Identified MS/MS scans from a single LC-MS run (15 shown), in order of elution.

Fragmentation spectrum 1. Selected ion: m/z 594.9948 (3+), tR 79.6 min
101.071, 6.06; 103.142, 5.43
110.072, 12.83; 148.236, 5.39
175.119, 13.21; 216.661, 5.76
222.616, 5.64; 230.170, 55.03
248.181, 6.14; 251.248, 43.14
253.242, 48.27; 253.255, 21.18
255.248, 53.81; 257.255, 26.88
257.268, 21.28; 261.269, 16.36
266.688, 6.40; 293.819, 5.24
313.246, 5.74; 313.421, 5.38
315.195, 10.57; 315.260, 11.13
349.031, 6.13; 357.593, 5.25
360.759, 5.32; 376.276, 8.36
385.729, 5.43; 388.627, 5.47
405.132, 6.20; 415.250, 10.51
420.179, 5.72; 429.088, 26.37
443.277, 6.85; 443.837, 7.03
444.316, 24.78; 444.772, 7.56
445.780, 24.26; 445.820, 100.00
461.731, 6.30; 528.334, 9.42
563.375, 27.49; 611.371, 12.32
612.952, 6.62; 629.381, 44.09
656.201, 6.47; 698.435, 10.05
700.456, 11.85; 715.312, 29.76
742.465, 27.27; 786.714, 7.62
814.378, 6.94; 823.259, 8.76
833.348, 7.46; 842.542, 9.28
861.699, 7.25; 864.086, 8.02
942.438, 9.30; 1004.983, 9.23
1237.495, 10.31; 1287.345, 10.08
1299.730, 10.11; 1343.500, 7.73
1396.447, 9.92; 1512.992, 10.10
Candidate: [TMT6plex]-QGLTLVQVSSHNDR
Probability: 99%
Chemical formula: C72[13C]4H128N23[15N]O25; Theoretical neutral mass: 1781.9587 Da; Mass error: +2.2 ppm; Bond coverage: 8 of 13; Neutral mass: 1781.963 Da
Ion assignments: cleaved tag (230.170), b4 (629.381), y6 (715.312), b5 (742.465), y1 (175.119), immonium H (110.072), b4-H2O (611.371), b2 (415.250), b3 (528.334), y8 (942.438), y7 (814.378), immonium Q (101.071)

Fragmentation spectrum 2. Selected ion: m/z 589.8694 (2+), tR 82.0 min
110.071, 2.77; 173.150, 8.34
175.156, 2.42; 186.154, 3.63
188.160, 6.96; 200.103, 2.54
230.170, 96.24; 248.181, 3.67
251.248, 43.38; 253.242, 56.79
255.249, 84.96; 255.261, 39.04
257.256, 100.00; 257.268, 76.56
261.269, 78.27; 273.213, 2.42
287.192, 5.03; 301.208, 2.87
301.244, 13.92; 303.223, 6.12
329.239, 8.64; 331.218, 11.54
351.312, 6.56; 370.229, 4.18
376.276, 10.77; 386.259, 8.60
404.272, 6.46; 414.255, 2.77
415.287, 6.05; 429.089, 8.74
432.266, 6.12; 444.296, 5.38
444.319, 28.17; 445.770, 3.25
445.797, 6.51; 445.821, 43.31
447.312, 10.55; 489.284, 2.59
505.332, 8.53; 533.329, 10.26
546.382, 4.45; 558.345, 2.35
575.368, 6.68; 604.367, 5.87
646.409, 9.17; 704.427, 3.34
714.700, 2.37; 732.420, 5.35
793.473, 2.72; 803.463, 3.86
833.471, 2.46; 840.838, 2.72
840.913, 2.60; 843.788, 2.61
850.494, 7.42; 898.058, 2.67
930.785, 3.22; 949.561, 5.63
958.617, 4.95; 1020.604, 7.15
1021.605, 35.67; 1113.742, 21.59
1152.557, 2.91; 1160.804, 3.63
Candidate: [TMT6plex]-VGFAQAK[TMT6plex]
Probability: 90%
Chemical formula: C49[13C]8H93N11[15N]2O13; Theoretical neutral mass: 1177.7225 Da; Mass error: +1.5 ppm; Bond coverage: 6 of 6; Neutral mass: 1177.724 Da
Ion assignments: cleaved tag (230.170), a1 (301.244), y1 (376.276), y2 (447.312), b3 (533.329), y4 (646.409), b1 (329.239), b2 (386.259), a3 (505.332), y6 (850.494), y3 (575.368), b4 (604.367), b5 (732.420), b6 (803.463), a5 (704.427), y5 (793.473), y6-NH3 (833.471), y3-NH3 (558.345)

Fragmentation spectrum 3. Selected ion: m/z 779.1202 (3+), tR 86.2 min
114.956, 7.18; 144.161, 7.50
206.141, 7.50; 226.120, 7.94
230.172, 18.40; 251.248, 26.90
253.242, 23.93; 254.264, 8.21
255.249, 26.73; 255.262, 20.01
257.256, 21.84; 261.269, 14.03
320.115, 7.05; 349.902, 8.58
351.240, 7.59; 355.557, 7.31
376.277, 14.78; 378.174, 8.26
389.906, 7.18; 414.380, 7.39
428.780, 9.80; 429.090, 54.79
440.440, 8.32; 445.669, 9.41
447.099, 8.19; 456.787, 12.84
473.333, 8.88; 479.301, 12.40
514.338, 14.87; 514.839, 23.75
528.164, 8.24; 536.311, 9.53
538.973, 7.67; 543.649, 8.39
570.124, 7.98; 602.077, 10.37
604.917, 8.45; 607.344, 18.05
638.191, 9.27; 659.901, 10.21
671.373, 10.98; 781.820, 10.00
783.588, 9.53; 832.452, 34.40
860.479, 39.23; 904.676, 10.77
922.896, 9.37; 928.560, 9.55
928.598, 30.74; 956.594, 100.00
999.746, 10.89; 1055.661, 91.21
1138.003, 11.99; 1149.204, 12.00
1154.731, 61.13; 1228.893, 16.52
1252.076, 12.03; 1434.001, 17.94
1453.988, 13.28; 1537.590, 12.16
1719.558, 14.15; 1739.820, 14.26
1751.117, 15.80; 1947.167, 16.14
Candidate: [TMT6plex]-K[TMT6plex]NPGTVVYVSPQAC[Carbamidomethyl]K[TMT6plex]
Probability: 99%
Chemical formula: C96[13C]12H178N23[15N]3O28S; Theoretical neutral mass: 2334.3338 Da; Mass error: +2.1 ppm; Bond coverage: 8 of 14; Neutral mass: 2334.339 Da
Ion assignments: b5 (956.594), b6 (1055.661), b7 (1154.731), y5 (832.452), a5 (928.598), cleaved tag (230.172), y3 (607.344), y1 (376.277), y2 (536.311), b2²⁺ (351.240)

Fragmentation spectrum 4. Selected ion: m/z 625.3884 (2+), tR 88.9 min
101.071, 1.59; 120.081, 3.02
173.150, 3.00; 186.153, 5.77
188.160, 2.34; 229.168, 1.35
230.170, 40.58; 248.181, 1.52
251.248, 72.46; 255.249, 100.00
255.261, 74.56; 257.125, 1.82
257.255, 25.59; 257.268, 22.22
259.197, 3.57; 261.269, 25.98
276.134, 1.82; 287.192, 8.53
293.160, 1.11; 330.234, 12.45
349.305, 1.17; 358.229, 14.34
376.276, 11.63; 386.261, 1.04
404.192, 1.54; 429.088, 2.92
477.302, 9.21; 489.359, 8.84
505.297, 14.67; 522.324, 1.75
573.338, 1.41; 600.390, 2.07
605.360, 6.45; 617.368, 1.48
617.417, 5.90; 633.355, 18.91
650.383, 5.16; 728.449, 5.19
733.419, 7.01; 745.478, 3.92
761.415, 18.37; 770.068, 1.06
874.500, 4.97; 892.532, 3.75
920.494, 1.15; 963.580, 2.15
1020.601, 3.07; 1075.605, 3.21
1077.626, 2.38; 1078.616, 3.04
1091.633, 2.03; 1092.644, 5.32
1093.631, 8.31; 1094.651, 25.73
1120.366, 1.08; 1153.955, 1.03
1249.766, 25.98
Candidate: [TMT6plex]-GAFQQLK[TMT6plex]
Probability: 99%
Chemical formula: C52[13C]8H98N12[15N]2O14; Theoretical neutral mass: 1248.7596 Da; Mass error: +2.1 ppm; Bond coverage: 6 of 6; Neutral mass: 1248.762 Da
Ion assignments: cleaved tag (230.170), prec (1249.766), b4 (633.355), b5 (761.415), b3 (505.297), b2 (358.229), a2 (330.234), y1 (376.276), a3 (477.302), y2 (489.359), b1 (287.192), a5 (733.419), a4 (605.360), y3 (617.417), y4-NH3 (728.449), b6 (874.500), y4 (745.478), a1 (259.197), immonium F (120.081), y6 (963.580), y3-NH3 (600.390), immonium Q (101.071), internal FQQ (404.192)

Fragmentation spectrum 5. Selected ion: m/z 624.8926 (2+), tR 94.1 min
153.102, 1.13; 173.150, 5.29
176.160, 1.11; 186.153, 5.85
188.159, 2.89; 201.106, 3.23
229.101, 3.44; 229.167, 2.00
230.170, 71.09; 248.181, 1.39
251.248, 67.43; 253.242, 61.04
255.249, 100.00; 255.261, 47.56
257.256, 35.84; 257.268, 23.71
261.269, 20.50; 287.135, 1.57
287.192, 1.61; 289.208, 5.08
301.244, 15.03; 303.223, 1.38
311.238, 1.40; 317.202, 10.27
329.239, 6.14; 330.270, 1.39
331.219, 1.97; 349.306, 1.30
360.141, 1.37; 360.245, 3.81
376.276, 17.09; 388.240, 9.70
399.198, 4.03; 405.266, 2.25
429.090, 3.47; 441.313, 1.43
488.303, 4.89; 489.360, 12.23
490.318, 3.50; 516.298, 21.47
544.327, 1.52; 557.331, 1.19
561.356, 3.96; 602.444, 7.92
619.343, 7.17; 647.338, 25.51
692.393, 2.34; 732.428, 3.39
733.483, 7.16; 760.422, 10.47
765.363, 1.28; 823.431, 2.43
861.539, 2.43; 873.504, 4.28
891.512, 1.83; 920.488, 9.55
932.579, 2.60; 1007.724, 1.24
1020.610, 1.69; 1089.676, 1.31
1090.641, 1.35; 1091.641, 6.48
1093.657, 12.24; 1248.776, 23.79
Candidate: [TMT6plex]-SAQMILK[TMT6plex]
Probability: 99%
Chemical formula: C50[13C]8H103N11[15N]2O14S; Theoretical neutral mass: 1247.7677 Da; Mass error: +2.3 ppm; Bond coverage: 6 of 6; Neutral mass: 1247.771 Da
Ion assignments: cleaved tag (230.170), b4 (647.338), prec (1248.776), b3 (516.298), y1 (376.276), y2 (489.360), b5 (760.422), b1 (317.202), b2 (388.240), y3 (602.444), a4 (619.343), y4 (733.483), a1 (289.208), a3 (488.303), b6 (873.504), a2 (360.245), a5 (732.428), y6 (932.579), y5 (861.539)

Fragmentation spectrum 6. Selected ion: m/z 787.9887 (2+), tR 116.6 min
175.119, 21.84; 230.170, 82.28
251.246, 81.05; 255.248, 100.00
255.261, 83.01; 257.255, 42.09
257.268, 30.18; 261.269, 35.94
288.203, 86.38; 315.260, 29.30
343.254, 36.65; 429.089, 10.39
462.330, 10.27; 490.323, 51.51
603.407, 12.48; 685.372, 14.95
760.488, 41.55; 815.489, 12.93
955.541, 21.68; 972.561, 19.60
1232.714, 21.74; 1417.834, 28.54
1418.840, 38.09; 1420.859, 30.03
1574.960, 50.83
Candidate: [TMT6plex]-LFIPDK[TMT6plex]DLR
Probability: 99%
Chemical formula: C68[13C]8H125N15[15N]2O18; Theoretical neutral mass: 1573.9598 Da; Mass error: +2.0 ppm; Bond coverage: 6 of 8; Neutral mass: 1573.963 Da
Ion assignments: y2 (288.203), cleaved tag (230.170), b2 (490.323), prec (1574.960), y4 (760.488), b1 (343.254), a1 (315.260), y1 (175.119), y8 (1232.714), y6-NH3 (955.541), y6 (972.561), internal PDK[TMT6plex]D (685.372), b5 (815.489), b3 (603.407), a2 (462.330)

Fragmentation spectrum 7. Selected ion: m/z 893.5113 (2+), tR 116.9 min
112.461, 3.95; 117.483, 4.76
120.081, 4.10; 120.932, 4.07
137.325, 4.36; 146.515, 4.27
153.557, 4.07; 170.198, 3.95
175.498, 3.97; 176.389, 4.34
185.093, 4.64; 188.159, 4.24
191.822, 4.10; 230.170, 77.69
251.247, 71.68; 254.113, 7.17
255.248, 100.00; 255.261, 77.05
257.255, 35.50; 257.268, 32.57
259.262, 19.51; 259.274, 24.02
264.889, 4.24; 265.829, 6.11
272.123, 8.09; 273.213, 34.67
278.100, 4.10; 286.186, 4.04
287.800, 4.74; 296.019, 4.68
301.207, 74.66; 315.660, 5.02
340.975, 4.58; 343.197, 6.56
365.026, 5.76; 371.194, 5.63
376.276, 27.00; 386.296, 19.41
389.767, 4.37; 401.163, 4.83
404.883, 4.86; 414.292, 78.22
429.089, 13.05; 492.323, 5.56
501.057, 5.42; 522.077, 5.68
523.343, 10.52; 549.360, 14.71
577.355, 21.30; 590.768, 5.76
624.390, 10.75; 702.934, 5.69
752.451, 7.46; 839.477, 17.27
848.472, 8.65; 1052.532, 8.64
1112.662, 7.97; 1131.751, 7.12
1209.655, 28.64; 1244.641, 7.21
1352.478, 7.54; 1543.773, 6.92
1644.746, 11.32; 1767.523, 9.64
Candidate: [TMT6plex]-ALYPSSVSQTFK[TMT6plex]
Probability: 99%
Chemical formula: C77[13C]8H134N16[15N]2O23; Theoretical neutral mass: 1785.0078 Da; Mass error: +0.1 ppm; Bond coverage: 9 of 11; Neutral mass: 1785.008 Da
Ion assignments: b2 (414.292), cleaved tag (230.170), b1 (301.207), a1 (273.213), y1 (376.276), b3 (577.355), a2 (386.296), y5 (839.477), a3 (549.360), y3 (624.390), y2 (523.343), b6 (848.472), internal PSS (272.123), y4 (752.451), internal PSS-H2O (254.113), internal PSSV (371.194), immonium F (120.081)

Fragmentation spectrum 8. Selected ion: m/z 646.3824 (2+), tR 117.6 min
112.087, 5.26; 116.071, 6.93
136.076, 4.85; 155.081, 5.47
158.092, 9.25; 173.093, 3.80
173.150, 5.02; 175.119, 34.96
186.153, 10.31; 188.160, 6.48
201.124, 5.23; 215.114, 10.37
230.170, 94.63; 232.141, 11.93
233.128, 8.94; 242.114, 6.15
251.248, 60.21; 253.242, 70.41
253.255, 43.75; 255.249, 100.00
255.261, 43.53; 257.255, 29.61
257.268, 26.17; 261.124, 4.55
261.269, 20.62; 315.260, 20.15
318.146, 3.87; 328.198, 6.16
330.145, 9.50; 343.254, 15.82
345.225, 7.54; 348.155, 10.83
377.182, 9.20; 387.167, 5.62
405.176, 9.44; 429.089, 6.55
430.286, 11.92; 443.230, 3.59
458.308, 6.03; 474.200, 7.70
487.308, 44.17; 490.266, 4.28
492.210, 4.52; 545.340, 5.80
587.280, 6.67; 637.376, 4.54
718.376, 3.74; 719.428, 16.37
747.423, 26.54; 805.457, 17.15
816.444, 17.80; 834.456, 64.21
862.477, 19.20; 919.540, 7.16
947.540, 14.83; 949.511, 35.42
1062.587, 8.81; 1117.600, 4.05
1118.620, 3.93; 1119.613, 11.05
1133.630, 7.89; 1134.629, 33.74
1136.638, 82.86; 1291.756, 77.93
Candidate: [TMT6plex]-LSGPYSIIGR
Probability: 99%
Chemical formula: C56[13C]4H99N14[15N]O16; Theoretical neutral mass: 1290.7499 Da; Mass error: +0.3 ppm; Bond coverage: 8 of 9; Neutral mass: 1290.750 Da
Ion assignments: cleaved tag (230.170), prec (1291.756), b6 (834.456), b3 (487.308), y9 (949.511), y1 (175.119), b5 (747.423), a1 (315.260), y8 (862.477), b6-H2O (816.444), y7 (805.457), a5 (719.428), b1 (343.254), b7 (947.540), y2 (232.141), b2 (430.286), internal PYS (348.155), y2-NH3 (215.114), internal PYS-H2O (330.145), internal SGPY (405.176), y1-NH3 (158.092), y3 (345.225), a7 (919.540), y3-NH3 (328.198), internal SGP (242.114), y4 (458.308), y5 (545.340), immonium R-NH3 (112.087), immonium Y (136.076), prec-H2O²⁺ (637.376), internal GPY (318.146)

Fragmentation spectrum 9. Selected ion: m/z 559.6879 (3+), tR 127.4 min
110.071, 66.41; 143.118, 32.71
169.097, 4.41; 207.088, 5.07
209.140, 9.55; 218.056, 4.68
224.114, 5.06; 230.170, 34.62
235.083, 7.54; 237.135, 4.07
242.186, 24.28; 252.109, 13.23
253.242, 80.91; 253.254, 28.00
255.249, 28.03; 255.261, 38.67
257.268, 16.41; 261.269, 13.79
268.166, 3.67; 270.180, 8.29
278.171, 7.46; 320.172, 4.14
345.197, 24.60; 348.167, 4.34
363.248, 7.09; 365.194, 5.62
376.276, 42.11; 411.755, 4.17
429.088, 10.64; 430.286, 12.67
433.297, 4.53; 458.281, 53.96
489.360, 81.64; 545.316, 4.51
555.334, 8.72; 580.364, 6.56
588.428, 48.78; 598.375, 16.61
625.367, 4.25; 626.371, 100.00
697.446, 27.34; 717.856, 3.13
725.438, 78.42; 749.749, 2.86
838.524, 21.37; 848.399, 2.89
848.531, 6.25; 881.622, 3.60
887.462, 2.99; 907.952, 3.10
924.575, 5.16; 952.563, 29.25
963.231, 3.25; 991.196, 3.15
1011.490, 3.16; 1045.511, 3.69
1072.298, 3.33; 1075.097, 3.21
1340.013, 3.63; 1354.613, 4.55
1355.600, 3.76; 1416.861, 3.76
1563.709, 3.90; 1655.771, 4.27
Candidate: [TMT6plex]-DLPAVINHVLK[TMT6plex]
Probability: 99%
Chemical formula: C72[13C]8H135N17[15N]2O19; Theoretical neutral mass: 1676.0391 Da; Mass error: +1.7 ppm; Bond coverage: 10 of 10; Neutral mass: 1676.042 Da
Ion assignments: b4 (626.371), y2 (489.360), b5 (725.438), immonium H (110.071), b2 (458.281), y3 (588.428), y1 (376.276), cleaved tag (230.170), b7 (952.563), a5 (697.446), b1 (345.197), b6 (838.524), a4 (598.375), internal NH (252.109), a2 (430.286), internal HV-CO (209.140), b3 (555.334), y4²⁺ (363.248), internal INH (365.194), a7 (924.575), internal NH-CO (224.114), b8²⁺ (545.316), internal PA (169.097), y5-NH3²⁺ (411.755), internal HV (237.135), internal PAV (268.166)

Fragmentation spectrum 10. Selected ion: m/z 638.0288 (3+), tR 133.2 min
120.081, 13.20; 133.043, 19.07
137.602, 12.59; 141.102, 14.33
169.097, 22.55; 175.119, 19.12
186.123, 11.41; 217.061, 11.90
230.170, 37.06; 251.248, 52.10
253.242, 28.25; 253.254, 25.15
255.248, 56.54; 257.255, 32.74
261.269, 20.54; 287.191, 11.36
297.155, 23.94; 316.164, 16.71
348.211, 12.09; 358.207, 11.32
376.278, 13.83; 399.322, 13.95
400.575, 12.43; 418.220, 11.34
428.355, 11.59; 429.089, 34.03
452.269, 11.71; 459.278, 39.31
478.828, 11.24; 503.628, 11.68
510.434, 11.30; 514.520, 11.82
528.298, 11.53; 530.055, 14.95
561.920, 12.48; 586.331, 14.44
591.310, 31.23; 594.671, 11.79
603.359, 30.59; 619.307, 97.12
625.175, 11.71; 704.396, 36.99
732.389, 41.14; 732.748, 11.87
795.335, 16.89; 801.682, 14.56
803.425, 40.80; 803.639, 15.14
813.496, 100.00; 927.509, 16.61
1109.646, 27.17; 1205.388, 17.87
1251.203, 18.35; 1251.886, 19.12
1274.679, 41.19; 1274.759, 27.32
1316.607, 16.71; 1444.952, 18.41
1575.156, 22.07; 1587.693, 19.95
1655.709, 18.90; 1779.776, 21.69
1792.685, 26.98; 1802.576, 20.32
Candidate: [TMT6plex]-TGAC[Carbamidomethyl]IAPAQPLPAFIR
Probability: 90%
Chemical formula: C84[13C]4H143N22[15N]O22S; Theoretical neutral mass: 1911.0603 Da; Mass error: +2.2 ppm; Bond coverage: 7 of 15; Neutral mass: 1911.065 Da
Ion assignments: y7 (813.496), b4 (619.307), b5 (732.389), b6 (803.425), b3 (459.278), cleaved tag (230.170), a5 (704.396), a4 (591.310), y5 (603.359), y10 (1109.646), internal PAQ (297.155), y1 (175.119), immonium C(cam) (133.043), internal PAF (316.164), y5-NH3 (586.331), immonium F (120.081)

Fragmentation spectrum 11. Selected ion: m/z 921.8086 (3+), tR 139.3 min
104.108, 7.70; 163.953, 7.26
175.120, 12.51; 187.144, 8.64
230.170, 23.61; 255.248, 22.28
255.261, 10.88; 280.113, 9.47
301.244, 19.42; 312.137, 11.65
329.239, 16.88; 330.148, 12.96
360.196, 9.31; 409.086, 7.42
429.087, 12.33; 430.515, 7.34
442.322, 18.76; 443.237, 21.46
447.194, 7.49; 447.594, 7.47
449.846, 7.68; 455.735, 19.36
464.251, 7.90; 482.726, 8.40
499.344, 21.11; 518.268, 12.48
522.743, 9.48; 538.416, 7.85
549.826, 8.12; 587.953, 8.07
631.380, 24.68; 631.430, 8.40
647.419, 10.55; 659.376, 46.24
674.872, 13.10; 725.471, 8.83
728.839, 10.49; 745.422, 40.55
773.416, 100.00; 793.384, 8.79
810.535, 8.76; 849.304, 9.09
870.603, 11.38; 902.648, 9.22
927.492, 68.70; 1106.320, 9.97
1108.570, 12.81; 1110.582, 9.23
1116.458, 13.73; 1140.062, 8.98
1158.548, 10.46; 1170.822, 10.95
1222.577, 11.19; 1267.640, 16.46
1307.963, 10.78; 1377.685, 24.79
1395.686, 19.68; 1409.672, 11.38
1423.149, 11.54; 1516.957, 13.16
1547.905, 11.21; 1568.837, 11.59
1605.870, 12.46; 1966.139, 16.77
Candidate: [TMT6plex]-VLGC[Carbamidomethyl]NPGPMTLQGTNTYLVGTGQR
Probability: 90%
Chemical formula: C115[13C]4H196N33[15N]O37S2; Theoretical neutral mass: 2762.4047 Da; Mass error: -0.2 ppm; Bond coverage: 10 of 23; Neutral mass: 2762.404 Da
Ion assignments: b5 (773.416), b7 (927.492), b4 (659.376), a5 (745.422), y13-NH3 (1377.685), a4 (631.380), cleaved tag (230.170), y4-H2O (443.237), b3 (499.344), a1 (301.244), b2 (442.322), b1 (329.239), internal PMT (330.148), y10 (1108.570), y1 (175.120), y5 (518.268), internal PMT-H2O (312.137), y3 (360.196)

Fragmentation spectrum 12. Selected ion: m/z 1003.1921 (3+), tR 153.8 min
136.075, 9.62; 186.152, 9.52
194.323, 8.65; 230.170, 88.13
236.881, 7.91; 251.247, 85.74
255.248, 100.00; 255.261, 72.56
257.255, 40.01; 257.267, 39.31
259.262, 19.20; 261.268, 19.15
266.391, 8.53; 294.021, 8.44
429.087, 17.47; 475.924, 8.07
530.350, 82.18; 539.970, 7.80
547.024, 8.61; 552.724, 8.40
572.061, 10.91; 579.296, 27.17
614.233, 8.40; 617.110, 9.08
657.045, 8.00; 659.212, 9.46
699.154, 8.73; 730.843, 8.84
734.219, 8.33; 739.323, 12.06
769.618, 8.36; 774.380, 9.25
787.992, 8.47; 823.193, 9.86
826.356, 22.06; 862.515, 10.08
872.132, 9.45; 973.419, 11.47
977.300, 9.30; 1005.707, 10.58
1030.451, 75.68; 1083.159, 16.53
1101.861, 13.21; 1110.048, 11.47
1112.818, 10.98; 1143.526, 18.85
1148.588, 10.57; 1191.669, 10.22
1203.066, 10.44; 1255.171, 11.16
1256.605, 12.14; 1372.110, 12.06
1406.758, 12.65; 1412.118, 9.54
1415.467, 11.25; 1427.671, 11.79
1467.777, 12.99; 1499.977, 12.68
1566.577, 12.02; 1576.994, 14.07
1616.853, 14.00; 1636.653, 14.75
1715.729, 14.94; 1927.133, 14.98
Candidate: [TMT6plex]-FSDC[Carbamidomethyl]SFGLLGNLYAC[Carbamidomethyl]EGK[TMT6plex]PGK[TMT6plex]
Probability: 99%
Chemical formula: C126[13C]12H214N29[15N]3O38S2; Theoretical neutral mass: 3006.5552 Da; Mass error: -0.2 ppm; Bond coverage: 10 of 20; Neutral mass: 3006.554 Da
Ion assignments: cleaved tag (230.170), y3 (530.350), b7 (1030.451), b3 (579.296), b5 (826.356), b8 (1143.526), y9 (1467.777), b9 (1256.605), b4 (739.323), b11 (1427.671), b6 (973.419), immonium Y (136.075)

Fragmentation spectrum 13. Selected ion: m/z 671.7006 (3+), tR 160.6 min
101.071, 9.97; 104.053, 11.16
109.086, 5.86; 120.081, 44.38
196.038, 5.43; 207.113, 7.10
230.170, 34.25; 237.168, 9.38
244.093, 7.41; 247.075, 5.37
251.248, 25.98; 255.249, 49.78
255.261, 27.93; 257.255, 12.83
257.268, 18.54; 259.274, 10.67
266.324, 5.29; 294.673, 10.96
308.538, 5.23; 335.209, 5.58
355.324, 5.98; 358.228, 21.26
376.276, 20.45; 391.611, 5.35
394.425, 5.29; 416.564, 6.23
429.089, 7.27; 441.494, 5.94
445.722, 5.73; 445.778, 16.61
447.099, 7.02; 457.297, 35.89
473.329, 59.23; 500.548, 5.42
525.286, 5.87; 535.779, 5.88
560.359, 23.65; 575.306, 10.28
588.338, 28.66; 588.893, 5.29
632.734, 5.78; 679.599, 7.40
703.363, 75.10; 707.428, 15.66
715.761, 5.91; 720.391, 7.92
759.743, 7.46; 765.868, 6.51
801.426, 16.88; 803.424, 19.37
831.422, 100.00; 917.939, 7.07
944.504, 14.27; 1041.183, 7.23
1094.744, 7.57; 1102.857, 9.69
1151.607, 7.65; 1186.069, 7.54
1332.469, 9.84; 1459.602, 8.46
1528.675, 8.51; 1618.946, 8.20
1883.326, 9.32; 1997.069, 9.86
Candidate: [TMT6plex]-QVMDQIASGFFSPK[TMT6plex]
Probability: 99%
Chemical formula: C86[13C]8H147N19[15N]2O25S; Theoretical neutral mass: 2012.0807 Da; Mass error: -0.4 ppm; Bond coverage: 10 of 13; Neutral mass: 2012.080 Da
Ion assignments: b5 (831.422), b4 (703.363), y2 (473.329), immonium F (120.081), b2 (457.297), cleaved tag (230.170), b3 (588.338), y3 (560.359), b1 (358.228), y1 (376.276), a5 (803.424), y4 (707.428), b6 (944.504), immonium M (104.053), immonium Q (101.071), y2²⁺ (237.168), internal DQ (244.093), internal MD (247.075)

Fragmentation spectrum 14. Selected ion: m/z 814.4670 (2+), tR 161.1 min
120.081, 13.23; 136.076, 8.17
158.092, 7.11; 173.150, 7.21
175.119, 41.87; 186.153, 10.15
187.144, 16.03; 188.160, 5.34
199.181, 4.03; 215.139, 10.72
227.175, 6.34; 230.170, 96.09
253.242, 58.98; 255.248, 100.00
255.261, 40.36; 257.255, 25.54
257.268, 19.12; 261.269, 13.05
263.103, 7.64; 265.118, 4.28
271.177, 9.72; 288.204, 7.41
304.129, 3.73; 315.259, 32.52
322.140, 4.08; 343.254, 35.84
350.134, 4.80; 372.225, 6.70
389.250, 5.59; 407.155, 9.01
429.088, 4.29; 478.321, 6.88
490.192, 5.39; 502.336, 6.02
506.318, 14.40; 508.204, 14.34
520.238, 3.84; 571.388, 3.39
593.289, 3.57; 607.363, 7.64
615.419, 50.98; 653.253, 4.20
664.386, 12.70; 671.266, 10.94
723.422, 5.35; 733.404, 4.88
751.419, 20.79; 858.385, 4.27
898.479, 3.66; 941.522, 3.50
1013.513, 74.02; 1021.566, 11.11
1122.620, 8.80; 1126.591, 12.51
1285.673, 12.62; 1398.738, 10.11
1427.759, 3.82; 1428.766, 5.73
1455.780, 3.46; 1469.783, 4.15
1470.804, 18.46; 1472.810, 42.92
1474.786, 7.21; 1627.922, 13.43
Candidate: [TMT6plex]-LYTGSFDIITLR
Probability: 99%
Chemical formula: C73[13C]4H123N16[15N]O21; Theoretical neutral mass: 1626.9184 Da; Mass error: +0.6 ppm; Bond coverage: 11 of 11; Neutral mass: 1626.919 Da
Ion assignments: cleaved tag (230.170), b7 (1013.513), y5 (615.419), y1 (175.119), b1 (343.254), a1 (315.259), b5 (751.419), internal IT-CO (187.144), b2 (506.318), prec (1627.922), immonium F (120.081), b4 (664.386), y11 (1285.673), b8 (1126.591), y9 (1021.566), internal IT (215.139), y2-NH3 (271.177), internal GSFD (407.155), y10 (1122.620), immonium Y (136.076), internal FD (263.103), b3 (607.363), y2 (288.204), y1-NH3 (158.092), a2 (478.321), y3-NH3 (372.225), internal II (227.175), y4 (502.336), y3 (389.250), a5 (723.422), b5-H2O (733.404), internal SFD (350.134), internal YT (265.118), internal YTG (322.140), internal II-CO (199.181), internal YTG-H2O (304.129), b6 (898.479)

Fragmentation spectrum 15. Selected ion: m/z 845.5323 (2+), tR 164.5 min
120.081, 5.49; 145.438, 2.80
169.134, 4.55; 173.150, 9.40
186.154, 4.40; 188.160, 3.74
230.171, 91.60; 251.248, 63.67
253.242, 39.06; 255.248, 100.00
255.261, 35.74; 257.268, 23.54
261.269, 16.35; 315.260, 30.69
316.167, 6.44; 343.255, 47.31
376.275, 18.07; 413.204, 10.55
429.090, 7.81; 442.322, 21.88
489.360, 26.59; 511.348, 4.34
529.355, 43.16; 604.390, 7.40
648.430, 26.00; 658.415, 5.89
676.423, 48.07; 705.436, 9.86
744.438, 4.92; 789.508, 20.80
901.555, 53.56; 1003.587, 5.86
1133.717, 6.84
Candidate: [TMT6plex]-IVSFIPVTDLK[TMT6plex]
Probability: 99%
Chemical formula: C75[13C]8H138N14[15N]2O20; Theoretical neutral mass: 1689.0482 Da; Mass error: +1.1 ppm; Bond coverage: 9 of 10; Neutral mass: 1689.050 Da
Ion assignments: cleaved tag (230.171), y6 (901.555), b4 (676.423), b1 (343.255), b3 (529.355), a1 (315.260), y2 (489.360), a4 (648.430), b2 (442.322), b5 (789.508), y1 (376.275), internal PVTD (413.204), y4 (705.436), y3 (604.390), b4-H2O (658.415), immonium F (120.081), b3-H2O (511.348)

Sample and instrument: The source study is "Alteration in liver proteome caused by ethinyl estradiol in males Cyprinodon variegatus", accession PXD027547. The sample comes from Cyprinodon variegatus. Experimental condition: run type: fraction series; material: liver; sex: male; TMT mix: 5 ethinyl estradiol 100 ng/L pools and 5 solvent control (DMSO) pools; time: 7 days exposure. Peptides were generated by digestion with trypsin. Acquisition instrument: LTQ Orbitrap Elite.